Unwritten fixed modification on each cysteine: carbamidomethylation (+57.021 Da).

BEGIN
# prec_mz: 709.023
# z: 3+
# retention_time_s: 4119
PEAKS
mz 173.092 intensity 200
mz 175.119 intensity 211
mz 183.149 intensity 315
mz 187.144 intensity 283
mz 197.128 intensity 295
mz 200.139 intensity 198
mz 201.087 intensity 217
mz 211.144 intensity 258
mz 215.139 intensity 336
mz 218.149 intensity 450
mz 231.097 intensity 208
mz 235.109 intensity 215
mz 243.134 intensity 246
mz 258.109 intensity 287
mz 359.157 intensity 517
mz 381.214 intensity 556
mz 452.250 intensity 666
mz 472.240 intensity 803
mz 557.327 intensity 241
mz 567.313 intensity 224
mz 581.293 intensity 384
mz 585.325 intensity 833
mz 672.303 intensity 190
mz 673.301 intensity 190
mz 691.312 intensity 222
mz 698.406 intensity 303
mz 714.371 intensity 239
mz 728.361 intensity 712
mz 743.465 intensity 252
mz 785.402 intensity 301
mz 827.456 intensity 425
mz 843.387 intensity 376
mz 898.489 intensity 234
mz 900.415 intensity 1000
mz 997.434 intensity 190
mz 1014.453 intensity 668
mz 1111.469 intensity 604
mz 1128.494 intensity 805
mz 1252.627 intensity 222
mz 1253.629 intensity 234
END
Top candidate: ITEQLIEAVNNGDFEAYAK, 0.99
Elemental formula: C94H145N23O33
Calculated mass: 2124.0375 Da
Bond coverage: 15 of 18
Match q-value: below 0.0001
Source protein: calcium/calmodulin-dependent protein kinase (CAMK2B, A0A6J2BDH4)
Organism: Zalophus californianus
Peak annotations: y8 at 900.42; b5 at 585.33; y10 at 1128.49; b4 at 472.24; y6 at 728.36; y9 at 1014.45; y4 at 452.25; y10-NH3 at 1111.47; y3 at 381.21; internal TEQ at 359.16; y2 at 218.15; b7 at 827.46; y5 at 581.29; y7 at 843.39; b2 at 215.14; b6 at 698.41; b2-H2O at 197.13; internal EQ at 258.11; a2 at 187.14; internal IE at 243.13; a5 at 557.33; b8 at 898.49; b5-H2O at 567.31; internal EA at 201.09; internal AY at 235.11; internal TE at 231.10; internal EA-CO at 173.09; y2-H2O at 200.14; y9-NH3 at 997.43

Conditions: organism=Zalophus californianus. Sample conditions: material: cerebrospinal fluid; setting: stranded animals in rehabilitation, collected post-mortem. The digestion used trypsin. Note that the instrument was Orbitrap Fusion Lumos.